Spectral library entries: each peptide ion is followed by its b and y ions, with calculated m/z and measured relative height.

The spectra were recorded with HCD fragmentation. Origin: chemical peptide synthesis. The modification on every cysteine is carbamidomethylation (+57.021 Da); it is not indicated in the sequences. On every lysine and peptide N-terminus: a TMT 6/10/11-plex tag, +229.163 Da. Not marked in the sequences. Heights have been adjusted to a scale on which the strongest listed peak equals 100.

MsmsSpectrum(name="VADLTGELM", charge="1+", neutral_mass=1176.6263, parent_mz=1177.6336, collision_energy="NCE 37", msms=[(329.239, 24, "b1"), (400.276, 13, "b2"), (515.303, 100, "b3"), (628.387, 20, "b4"), (729.434, 12, "b5"), (786.456, 12, "b6"), (915.498, 20, "b7"), (1028.583, 3, "b8")])

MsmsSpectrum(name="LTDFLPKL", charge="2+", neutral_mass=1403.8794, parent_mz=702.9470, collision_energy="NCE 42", msms=[(343.254, 27, "b1"), (444.302, 9, "b2"), (489.360, 7, "y2"), (559.329, 88, "b3"), (586.413, 100, "y3"), (637.400, 2, "b7^2"), (699.497, 11, "y4"), (706.397, 48, "b4"), (819.481, 27, "b5"), (846.565, 7, "y5"), (961.592, 3, "y6"), (1062.640, 4, "y7")])

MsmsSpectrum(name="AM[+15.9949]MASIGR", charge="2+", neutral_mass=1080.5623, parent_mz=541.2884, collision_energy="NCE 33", msms=[(175.119, 100, "y1"), (232.140, 17, "y2"), (301.207, 54, "b1"), (345.224, 11, "y3"), (432.257, 38, "y4"), (503.294, 24, "y5"), (579.283, 9, "b3"), (650.320, 20, "b4"), (737.352, 37, "b5"), (781.370, 17, "y7"), (850.436, 23, "b6"), (907.458, 22, "b7")])

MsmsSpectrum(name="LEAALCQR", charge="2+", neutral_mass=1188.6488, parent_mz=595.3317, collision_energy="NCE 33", msms=[(175.119, 74, "y1"), (303.178, 18, "y2"), (343.254, 59, "b1"), (463.208, 9, "y3"), (472.297, 64, "b2"), (543.334, 35, "b3"), (576.292, 9, "y4"), (614.371, 100, "b4"), (647.329, 17, "y5"), (718.366, 64, "y6"), (727.455, 94, "b5"), (847.409, 73, "y7"), (887.486, 39, "b6"), (1015.544, 23, "b7")])

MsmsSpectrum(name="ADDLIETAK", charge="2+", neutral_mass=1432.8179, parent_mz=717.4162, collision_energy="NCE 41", msms=[(301.207, 11, "b1"), (376.276, 22, "y1"), (416.234, 26, "b2"), (447.313, 15, "y2"), (531.261, 100, "b3"), (548.361, 18, "y3"), (644.345, 38, "b4"), (677.403, 16, "y4"), (757.429, 19, "b5"), (790.487, 7, "y5"), (886.472, 17, "b6"), (903.571, 7, "y6"), (987.520, 5, "b7"), (1018.598, 4, "y7"), (1058.557, 2, "b8"), (1133.625, 2, "y8")])

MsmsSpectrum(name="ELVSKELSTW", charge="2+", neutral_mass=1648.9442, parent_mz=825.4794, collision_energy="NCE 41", msms=[(205.097, 8, "y1"), (306.145, 5, "y2"), (359.213, 100, "b1"), (472.297, 89, "b2"), (508.331, 17, "b5^2"), (571.365, 65, "b3"), (572.853, 62, "b6^2"), (629.395, 23, "b7^2"), (658.397, 27, "b4"), (672.911, 19, "b8^2"), (723.434, 5, "b9^2"), (992.561, 8, "y6"), (1015.655, 2, "b5"), (1079.593, 14, "y7"), (1144.698, 5, "b6"), (1178.662, 7, "y8"), (1291.746, 7, "y9")])

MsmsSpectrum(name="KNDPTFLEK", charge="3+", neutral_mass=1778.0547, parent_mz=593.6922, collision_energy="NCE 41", msms=[(294.218, 2, "b1^2"), (351.239, 4, "b2^2"), (376.276, 17, "y1"), (408.753, 100, "b3^2"), (457.279, 3, "b4^2"), (505.318, 16, "y2"), (507.803, 8, "b5^2"), (581.337, 4, "b6^2"), (587.428, 2, "b1"), (618.402, 13, "y3"), (637.879, 2, "b7^2"), (701.471, 2, "b2"), (765.471, 10, "y4"), (816.498, 12, "b3"), (866.518, 5, "y5"), (963.571, 28, "y6"), (1014.598, 1, "b5"), (1161.667, 2, "b6"), (1192.641, 1, "y8")])

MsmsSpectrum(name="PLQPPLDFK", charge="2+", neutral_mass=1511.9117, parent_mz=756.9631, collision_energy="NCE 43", msms=[(327.223, 10, "b1"), (376.276, 40, "y1"), (424.758, 3, "y5^2"), (440.307, 100, "b2"), (523.344, 92, "y2"), (568.366, 83, "b3"), (638.371, 19, "y3"), (665.418, 3, "b4"), (751.455, 7, "y4"), (848.508, 26, "y5"), (875.555, 1, "b6"), (945.561, 55, "y6"), (990.582, 4, "b7")])

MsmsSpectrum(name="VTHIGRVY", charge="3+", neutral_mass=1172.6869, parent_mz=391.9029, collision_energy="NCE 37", msms=[(182.081, 7, "y1"), (281.150, 10, "y2"), (284.176, 9, "b3^2"), (329.239, 70, "b1"), (372.711, 4, "y6^2"), (430.286, 100, "b2"), (437.251, 2, "y3"), (494.272, 86, "y4"), (567.345, 25, "b3"), (607.356, 76, "y5"), (680.429, 1, "b4"), (744.415, 6, "y6"), (845.463, 3, "y7")])

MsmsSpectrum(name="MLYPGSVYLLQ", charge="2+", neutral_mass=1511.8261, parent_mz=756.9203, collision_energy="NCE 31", msms=[(147.076, 29, "y1"), (260.160, 28, "y2"), (361.211, 3, "b1"), (373.245, 2, "y3"), (474.295, 12, "b2"), (536.308, 2, "y4"), (637.358, 56, "b3"), (791.432, 8, "b5"), (878.464, 39, "b6"), (977.533, 100, "b7"), (1140.596, 64, "b8"), (1253.680, 31, "b9"), (1366.764, 7, "b10")])

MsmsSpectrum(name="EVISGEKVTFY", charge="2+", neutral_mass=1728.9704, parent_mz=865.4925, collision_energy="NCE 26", msms=[(329.150, 2, "y2"), (359.213, 25, "b1"), (458.281, 28, "b2"), (571.365, 28, "b3"), (601.363, 28, "b7^2"), (650.897, 64, "b8^2"), (658.397, 14, "b4"), (701.421, 73, "b9^2"), (715.419, 4, "b5"), (774.956, 100, "b10^2"), (844.461, 16, "b6"), (886.524, 17, "y5"), (1015.566, 4, "y6"), (1072.588, 15, "y7"), (1159.620, 34, "y8"), (1201.719, 3, "b7"), (1272.704, 27, "y9"), (1300.788, 3, "b8"), (1371.772, 20, "y10")])